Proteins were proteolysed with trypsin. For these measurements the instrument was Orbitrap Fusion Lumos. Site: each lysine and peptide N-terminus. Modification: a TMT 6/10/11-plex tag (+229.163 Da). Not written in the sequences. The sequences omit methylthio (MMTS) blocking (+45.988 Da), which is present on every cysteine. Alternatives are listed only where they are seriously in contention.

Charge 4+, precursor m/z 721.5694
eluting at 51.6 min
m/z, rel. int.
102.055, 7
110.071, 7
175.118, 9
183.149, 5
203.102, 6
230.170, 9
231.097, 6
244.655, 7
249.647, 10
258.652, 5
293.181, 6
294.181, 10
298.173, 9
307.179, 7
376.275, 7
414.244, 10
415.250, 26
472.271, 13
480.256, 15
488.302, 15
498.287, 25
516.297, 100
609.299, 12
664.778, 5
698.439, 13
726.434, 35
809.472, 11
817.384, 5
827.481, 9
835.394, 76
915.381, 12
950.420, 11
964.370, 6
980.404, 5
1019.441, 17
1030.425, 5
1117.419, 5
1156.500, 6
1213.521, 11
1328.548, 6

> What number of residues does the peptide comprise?
It has 24 residues.

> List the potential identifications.
GQTPLTEGSEDLDGHS[Phospho]DPEESFAR
Match confidence: 99%

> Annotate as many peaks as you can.
102.055 (imm(E)), 110.071 (imm(H)), 175.118 (y1+), 203.102 (TE-CO internal), 230.170 (tag ion), 231.097 (TE internal), 415.250 (b2+), 480.256 (y4+), 488.302 (a3+), 498.287 (b3-H2O+), 516.297 (b3+), 609.299 (y5+), 664.778 (y12-H3PO4++), 698.439 (a5+), 726.434 (b5+), 809.472 (b6-H2O+), 817.384 (y7-H2O+), 827.481 (b6+), 835.394 (y7+), 915.381 (y17-H3PO4++), 950.420 (y8+), 964.370 (y17++), 1019.441 (y9-H3PO4+), 1030.425 (y19-H3PO4++), 1117.419 (y9+), 1156.500 (y10-H3PO4+), 1213.521 (y11-H3PO4+), 1328.548 (y12-H3PO4+)